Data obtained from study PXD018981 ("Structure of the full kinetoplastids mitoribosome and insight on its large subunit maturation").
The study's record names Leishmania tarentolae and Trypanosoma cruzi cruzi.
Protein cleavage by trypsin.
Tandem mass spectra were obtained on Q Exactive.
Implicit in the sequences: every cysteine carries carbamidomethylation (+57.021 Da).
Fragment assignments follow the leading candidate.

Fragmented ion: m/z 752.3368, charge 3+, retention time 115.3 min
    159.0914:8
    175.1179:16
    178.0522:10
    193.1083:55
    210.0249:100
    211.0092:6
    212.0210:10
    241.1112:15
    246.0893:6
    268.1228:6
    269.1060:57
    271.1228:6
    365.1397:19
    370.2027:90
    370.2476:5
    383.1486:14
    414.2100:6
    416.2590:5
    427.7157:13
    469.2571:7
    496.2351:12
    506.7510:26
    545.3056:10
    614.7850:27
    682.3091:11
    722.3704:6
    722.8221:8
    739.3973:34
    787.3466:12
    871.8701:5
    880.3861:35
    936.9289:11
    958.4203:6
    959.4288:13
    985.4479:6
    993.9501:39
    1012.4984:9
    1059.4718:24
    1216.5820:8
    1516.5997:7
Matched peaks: 175.1179 y1 +R, 469.2571 y3 +FF, 739.3973 y5 +NR, 370.2027 y5(2+), 427.7157 y6(2+) +N[Deamidated], 1012.4984 y8 +AS, 506.7510 y8(2+), 614.7850 y10(2+) +TD, 722.8221 y12(2+) +TD, 787.3466 y13(2+) +E, 880.3861 y14(2+) +W, 936.9289 y15(2+) +L, 993.9501 y16(2+) +N, 1059.4718 y17(2+) +M, 269.1060 b2 +HM, 383.1486 b3 +N, 496.2351 b4 +L, 682.3091 b5 +W, 1516.5997 b13, 722.3704 y5-NH3, 871.8701 y14-NH3(2+), 985.4479 y16-NH3(2+), 365.1397 b3-H2O, 241.1112 a2, 246.0893 int. MN, 414.2100 int. NLW, 159.0914 imm(W)
Sequence: HMNLWETDTDASN[Deamidated]NRFFR
Confidence in the match: 99%
PTMs: deamidation on N13
Formula: C97H139N29O32S
Calculated mass: 2253.9862 Da
Residues the ladder does not order: T7-D8, T9-D10, A11-S12, N14-R15